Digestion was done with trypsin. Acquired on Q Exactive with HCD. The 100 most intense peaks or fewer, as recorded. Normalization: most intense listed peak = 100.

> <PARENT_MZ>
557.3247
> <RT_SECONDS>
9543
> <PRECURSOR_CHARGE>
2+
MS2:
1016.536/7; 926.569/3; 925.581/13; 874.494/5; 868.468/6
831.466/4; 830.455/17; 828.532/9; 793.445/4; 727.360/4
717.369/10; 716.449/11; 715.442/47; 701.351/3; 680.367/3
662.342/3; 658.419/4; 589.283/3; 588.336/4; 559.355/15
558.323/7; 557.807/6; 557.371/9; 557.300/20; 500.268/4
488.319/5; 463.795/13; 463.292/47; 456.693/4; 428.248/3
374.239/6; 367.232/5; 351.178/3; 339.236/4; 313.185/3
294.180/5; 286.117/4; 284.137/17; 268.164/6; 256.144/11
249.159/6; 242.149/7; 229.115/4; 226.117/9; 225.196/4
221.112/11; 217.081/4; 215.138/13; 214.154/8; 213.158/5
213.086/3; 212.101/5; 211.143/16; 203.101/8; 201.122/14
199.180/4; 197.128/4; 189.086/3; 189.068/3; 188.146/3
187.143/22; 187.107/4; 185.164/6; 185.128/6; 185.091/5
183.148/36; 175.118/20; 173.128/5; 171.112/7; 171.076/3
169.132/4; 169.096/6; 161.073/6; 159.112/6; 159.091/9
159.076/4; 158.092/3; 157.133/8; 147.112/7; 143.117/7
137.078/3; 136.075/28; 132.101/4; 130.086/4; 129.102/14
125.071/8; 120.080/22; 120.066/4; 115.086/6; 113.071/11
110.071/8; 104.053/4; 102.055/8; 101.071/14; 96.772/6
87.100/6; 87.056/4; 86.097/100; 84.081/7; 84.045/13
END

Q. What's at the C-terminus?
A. That is arginine (R).

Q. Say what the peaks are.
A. 175.118 (y1), 488.319 (y4), 559.355 (y5), 658.419 (y6), 715.442 (y7), 828.532 (y8), 925.581 (y9), 463.292 (y9^2), 189.068 (b2), 286.117 (b3), 158.092 (y1-NH3), 161.073 (a2), 268.164 (internal PIG), 367.232 (internal PIGV), 86.097 (Imm-L/I), 104.053 (Imm-M), 87.100 (Imm-L/I+i), 463.795 (y9^2+i), 716.449 (y7+i)

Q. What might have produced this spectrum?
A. GMPIGVAVTLR
How sure: 0.99